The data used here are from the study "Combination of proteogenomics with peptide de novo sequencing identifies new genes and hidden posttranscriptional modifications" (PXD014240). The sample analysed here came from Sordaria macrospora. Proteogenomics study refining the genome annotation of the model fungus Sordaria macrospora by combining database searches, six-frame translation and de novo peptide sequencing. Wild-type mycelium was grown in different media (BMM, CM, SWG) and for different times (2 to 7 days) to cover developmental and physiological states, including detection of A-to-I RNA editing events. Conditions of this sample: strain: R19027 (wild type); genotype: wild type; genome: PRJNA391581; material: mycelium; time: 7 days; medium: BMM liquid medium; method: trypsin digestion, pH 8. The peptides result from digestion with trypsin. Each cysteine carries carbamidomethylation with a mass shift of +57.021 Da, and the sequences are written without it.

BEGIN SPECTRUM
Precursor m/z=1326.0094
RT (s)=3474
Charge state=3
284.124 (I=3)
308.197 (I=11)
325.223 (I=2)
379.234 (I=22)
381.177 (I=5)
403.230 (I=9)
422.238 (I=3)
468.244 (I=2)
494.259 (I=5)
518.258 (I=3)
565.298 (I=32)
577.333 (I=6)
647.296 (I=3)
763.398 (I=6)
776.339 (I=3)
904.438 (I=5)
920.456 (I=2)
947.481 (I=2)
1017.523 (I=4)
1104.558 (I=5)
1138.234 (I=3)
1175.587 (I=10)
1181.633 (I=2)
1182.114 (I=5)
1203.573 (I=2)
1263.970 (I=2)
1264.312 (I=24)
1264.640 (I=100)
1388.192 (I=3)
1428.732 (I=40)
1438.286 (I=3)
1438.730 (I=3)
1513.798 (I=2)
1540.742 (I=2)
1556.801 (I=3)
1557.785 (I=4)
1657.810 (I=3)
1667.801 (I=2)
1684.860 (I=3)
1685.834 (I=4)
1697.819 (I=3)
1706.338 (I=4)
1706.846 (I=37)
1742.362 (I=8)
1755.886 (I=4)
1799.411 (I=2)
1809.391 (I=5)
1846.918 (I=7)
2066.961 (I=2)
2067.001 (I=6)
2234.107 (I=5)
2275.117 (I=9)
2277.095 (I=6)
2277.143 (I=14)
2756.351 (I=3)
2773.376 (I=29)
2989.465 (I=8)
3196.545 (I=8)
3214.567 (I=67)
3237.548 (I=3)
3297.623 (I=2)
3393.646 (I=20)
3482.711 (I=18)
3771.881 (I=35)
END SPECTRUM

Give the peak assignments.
[(284.124, "b3+"), (308.197, "internal PPI"), (379.234, "internal PPIA"), (381.177, "b4+"), (403.230, "y3+"), (494.259, "b5+"), (518.258, "y4+"), (565.298, "b6+"), (577.333, "internal PPIAPT"), (647.296, "y5+"), (763.398, "b8+"), (776.339, "y6+"), (904.438, "y7+"), (1017.523, "y8+"), (1104.558, "y9+"), (1175.587, "y10+"), (1428.732, "y13+"), (1556.801, "y14+"), (1657.810, "y31++"), (1667.801, "y15-NH3+"), (1684.860, "y15+"), (1697.819, "y32-NH3++"), (1706.338, "y32++"), (1755.886, "y16+"), (1846.918, "y35++"), (2067.001, "y19+"), (2275.117, "b23-NH3+"), (2277.143, "y21+"), (2756.351, "y26-NH3+"), (2773.376, "y26+"), (3196.545, "y30-NH3+"), (3297.623, "y31-NH3+"), (3393.646, "y32-H2O+"), (3482.711, "y33+"), (3771.881, "y36-H2O+")]

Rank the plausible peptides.
ADPPIAPTPQNTPLNTAPISSHAQQPGVASIKEEDLDR (99%)

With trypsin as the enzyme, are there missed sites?
1, C-terminal to K32.

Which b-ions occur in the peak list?
b3, b4, b5, b6 and b8.